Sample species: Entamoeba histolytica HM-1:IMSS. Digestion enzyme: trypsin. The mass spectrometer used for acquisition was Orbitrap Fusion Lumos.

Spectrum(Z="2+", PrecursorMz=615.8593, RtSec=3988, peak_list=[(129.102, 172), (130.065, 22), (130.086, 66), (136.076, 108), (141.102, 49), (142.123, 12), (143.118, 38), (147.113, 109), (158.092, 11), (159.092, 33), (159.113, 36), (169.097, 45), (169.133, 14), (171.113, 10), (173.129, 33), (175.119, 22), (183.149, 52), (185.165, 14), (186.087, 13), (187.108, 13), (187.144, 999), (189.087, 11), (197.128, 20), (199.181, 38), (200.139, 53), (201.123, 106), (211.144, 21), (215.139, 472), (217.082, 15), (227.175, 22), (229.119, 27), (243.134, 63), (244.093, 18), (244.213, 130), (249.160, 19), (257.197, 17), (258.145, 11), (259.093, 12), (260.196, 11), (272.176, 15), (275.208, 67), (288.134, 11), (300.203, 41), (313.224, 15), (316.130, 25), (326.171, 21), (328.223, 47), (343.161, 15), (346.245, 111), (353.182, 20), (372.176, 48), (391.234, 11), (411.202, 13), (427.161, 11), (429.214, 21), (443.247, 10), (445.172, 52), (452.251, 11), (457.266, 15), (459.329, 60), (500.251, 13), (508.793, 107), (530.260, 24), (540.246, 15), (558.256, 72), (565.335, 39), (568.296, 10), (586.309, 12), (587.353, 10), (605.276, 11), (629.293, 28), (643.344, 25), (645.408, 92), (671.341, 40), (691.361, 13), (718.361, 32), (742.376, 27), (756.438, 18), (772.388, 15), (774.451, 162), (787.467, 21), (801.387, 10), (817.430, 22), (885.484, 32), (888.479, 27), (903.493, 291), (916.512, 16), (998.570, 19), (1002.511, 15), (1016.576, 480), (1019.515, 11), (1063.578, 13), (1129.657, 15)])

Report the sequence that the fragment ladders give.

Converting the precursor at m/z 615.8593 (2+) to neutral mass gives 1229.704 Da.

y series, reading in from the C-terminus, initial value water plus a proton (19.018):
y1 147.113: +128.095 = K
y2 275.208: +128.095 = K
y3 346.245: +71.037 = A
y4 459.329: +113.084 = L/I
y5 645.408: +186.079 = W
y6 774.451: +129.043 = E
y7 903.493: +129.042 = E
y8 1016.576: +113.083 = L/I
y9 1129.657: +113.081 = L/I
From the last y ion to the whole peptide (MH+): 101.05 = T

The b-ion series, read from the N-terminus, with a start of 1.007 (one proton):
b2 215.139: +214.132 = possibly L/I + T (order not shown)
b3 328.223: +113.084 = L/I
b4 457.266: +129.043 = E
b5 586.309: +129.043 = E
b6 772.388: +186.079 = W

The match is TLLEEWIAKK (calculated mass 1229.702 Da). The ladders do not distinguish L from I.

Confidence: 0.99
Explained peaks: 129.10 y1-H2O | 130.09 y1-NH3 | 147.11 y1 | 159.09 immonium W | 187.14 a2 | 197.13 b2-H2O | 199.18 internal LL-CO | 200.14 internal AK | 215.14 b2 | 227.18 internal LL | 243.13 internal LE | 257.20 y2-H2O | 259.09 internal EE | 275.21 y2 | 288.13 internal EW-CO | 313.22 internal IAK | 316.13 internal EW | 328.22 b3 | 346.25 y3 | 372.18 internal LEE | 411.20 internal EWI-H2O | 427.16 internal EEW-H2O | 429.21 internal EWI | 443.25 y7-H2O^2+ | 445.17 internal EEW | 452.25 y7^2+ | 457.27 b4 | 459.33 y4 | 500.25 internal EWIA | 508.79 y8^2+ | 558.26 internal LEEW | 565.34 y9^2+ | 568.30 b5-H2O | 586.31 b5 | 645.41 y5 | 756.44 y6-H2O | 772.39 b6 | 774.45 y6 | 903.49 y7 | 998.57 y8-H2O | 1016.58 y8 | 1129.66 y9